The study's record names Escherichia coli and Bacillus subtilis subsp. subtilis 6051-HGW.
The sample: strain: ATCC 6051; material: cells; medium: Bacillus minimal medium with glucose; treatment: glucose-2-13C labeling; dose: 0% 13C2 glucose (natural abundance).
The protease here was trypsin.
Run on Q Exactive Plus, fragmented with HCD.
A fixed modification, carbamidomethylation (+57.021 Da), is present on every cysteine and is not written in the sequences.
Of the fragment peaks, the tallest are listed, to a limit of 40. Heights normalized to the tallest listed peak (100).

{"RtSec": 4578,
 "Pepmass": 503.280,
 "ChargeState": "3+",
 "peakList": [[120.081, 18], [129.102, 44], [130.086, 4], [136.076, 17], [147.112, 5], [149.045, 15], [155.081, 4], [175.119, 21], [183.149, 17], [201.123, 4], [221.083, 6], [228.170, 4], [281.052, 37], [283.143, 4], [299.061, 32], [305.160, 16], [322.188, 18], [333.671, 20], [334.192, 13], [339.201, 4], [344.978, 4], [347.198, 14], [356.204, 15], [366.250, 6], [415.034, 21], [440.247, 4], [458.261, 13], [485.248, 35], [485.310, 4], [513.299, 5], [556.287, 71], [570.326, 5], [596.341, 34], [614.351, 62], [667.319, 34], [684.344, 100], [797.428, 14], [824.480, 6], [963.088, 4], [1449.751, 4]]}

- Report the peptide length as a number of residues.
  13 residues in total.

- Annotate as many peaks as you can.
  120.08 is F immonium, 129.10 is a2, 136.08 is Y immonium, 175.12 is y1, 228.17 is int(VK), 305.16 is y2-NH3, 322.19 is y2, 339.20 is int(PLQ), 347.20 is b7-H2O++, 356.20 is b7++, 366.25 is b4-H2O, 440.25 is int(TPLQ), 458.26 is int(KVET), 485.25 is y3, 485.31 is a5, 513.30 is b5, 556.29 is y4, 596.34 is b6-H2O, 614.35 is b6, 667.32 is y5-NH3, 684.34 is y5, 797.43 is y6, 824.48 is b8

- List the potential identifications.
  * GVKVETPLQAYFR, 0.99